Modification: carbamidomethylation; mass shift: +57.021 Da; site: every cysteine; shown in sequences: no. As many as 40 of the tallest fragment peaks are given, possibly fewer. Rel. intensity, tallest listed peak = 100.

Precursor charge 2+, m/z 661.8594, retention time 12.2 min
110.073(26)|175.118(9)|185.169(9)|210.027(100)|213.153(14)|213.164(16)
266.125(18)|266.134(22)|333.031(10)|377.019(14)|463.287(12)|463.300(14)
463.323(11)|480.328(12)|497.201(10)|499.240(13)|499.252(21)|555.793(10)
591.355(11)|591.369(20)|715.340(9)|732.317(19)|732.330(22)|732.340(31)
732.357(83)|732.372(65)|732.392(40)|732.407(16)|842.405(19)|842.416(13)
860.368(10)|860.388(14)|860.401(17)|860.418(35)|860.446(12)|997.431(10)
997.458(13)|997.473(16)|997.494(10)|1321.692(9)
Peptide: VLIHQPSSQTGR, 0.90
PTMs: none
Theoretical neutral mass: 1321.7102 Da
Mass error: -4.5 ppm
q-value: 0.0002
Source protein: ATP-dependent Clp protease proteolytic subunit (clpP, A0ABM9GT19)
Position in protein: 140-151
Organism: Streptomyces globisporus
Stretches of unproven order: V1-I3, P6-G11
Annotated peaks:
- 175.118: y1+
- 732.357: y7+
- 860.418: y8+
- 997.473: y9+
- 499.240: y9++
- 463.300: b4+
- 591.355: b5+
- 715.340: y7-NH3+
- 842.416: y8-H2O+
- 110.073: imm(H)

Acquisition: Taxon: Streptomyces globisporus. Mycelium sonicated in ammonium bicarbonate, TCA/acetone precipitation, DTT reduction, iodoacetamide alkylation, trypsin/LysC digestion; microflow C18 LC (90 min gradient) on a TripleTOF 5600, positive ESI, data-dependent acquisition. Experimental condition: material: mycelium; setting: rhizosphere isolate of wild medicinal plants; medium: ISP-4 broth; time: 3 days growth; extract: intracellular proteins, tryptic digest. Protease: trypsin. Spectrometer: TripleTOF 5600.